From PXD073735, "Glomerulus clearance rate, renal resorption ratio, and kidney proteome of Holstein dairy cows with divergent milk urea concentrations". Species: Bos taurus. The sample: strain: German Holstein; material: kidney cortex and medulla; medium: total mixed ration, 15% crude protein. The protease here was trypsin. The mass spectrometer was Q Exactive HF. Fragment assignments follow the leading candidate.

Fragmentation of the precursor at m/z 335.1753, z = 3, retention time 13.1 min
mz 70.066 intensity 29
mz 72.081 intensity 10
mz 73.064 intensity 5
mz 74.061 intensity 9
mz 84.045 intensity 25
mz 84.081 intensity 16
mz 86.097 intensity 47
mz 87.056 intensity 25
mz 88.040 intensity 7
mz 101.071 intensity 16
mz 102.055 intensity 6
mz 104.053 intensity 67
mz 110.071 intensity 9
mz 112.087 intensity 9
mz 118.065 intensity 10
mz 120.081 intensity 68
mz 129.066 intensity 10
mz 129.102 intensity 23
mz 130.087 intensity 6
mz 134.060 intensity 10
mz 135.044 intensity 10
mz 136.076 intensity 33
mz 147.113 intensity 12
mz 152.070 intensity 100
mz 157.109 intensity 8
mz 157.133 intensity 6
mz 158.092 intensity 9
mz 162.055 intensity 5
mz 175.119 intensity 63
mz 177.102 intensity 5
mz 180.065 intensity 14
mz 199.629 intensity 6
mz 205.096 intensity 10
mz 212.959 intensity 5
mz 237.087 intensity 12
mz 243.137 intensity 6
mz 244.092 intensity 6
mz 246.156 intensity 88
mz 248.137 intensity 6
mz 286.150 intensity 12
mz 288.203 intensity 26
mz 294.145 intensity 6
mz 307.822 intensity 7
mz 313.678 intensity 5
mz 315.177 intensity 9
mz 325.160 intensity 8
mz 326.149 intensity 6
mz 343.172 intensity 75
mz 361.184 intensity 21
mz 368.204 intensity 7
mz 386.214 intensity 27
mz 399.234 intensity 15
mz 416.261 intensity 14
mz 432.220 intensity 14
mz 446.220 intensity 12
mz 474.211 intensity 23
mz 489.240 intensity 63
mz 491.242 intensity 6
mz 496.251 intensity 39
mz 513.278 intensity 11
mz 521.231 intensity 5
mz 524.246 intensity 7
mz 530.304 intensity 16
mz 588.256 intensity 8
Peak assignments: 175.119 y1 +R | 288.203 y2 +L | 416.261 y3 +Q | 530.304 y4 +N | 286.150 b2 +RE | 343.172 b3 +G | 474.211 b4 +M | 588.256 b5 +N | 157.109 y1-18 | 158.092 y1-17 | 399.234 y3-17 | 513.278 y4-17 | 325.160 b3-18 | 326.149 b3-17 | 315.177 a3 | 446.220 a4 | 84.045 imm E-18 | 86.097 imm L/I | 87.056 imm N | 101.071 imm Q | 102.055 imm E | 104.053 imm M | 112.087 imm R-17
Ranking:
1. REGMNQLR (prob. 0.99)
Modifications: none; Chemical formula: C39H70N16O13S; Precursor error: +1.2 ppm; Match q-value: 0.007; Precursor neutral mass: 1002.504 Da